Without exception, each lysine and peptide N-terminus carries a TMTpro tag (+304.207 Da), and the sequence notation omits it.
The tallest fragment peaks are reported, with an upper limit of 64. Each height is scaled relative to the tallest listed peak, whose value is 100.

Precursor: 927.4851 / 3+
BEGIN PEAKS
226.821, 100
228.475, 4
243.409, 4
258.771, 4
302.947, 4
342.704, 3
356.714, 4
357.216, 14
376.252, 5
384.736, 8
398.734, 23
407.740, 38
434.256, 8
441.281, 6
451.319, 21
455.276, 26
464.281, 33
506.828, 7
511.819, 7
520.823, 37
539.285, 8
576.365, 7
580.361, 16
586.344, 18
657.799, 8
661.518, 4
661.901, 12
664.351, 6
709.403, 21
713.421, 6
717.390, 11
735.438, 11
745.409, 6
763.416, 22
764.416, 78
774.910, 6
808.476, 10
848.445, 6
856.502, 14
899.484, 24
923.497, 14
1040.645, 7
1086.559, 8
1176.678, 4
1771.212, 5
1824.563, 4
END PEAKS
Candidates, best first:
1) ALSHTLLMFDNFYDVEEK	99%
Modified residues: only the fixed ones
Calculated monoisotopic mass: 2779.4388 Da
Bond coverage: 14 of 17
Neutral mass: 2779.433 Da
Stretches of unproven order: L2-S3, F9-D10, N11-F12
Fragment assignments: 407.740 = b5^2, 520.823 = b7^2, 464.281 = b6^2, 455.276 = b6-H2O^2, 398.734 = b5-H2O^2, 451.319 = y1, 709.403 = y3, 586.344 = b8^2, 580.361 = y2, 923.497 = y5, 357.216 = b4^2, 717.390 = b10^2, 808.476 = y4, 1086.559 = y6, 576.365 = b3, 1040.645 = b7, 511.819 = b7-H2O^2, 713.421 = b4, 376.252 = b1

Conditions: Protein digestion was performed with trypsin. The instrument in this experiment was Orbitrap Fusion Lumos.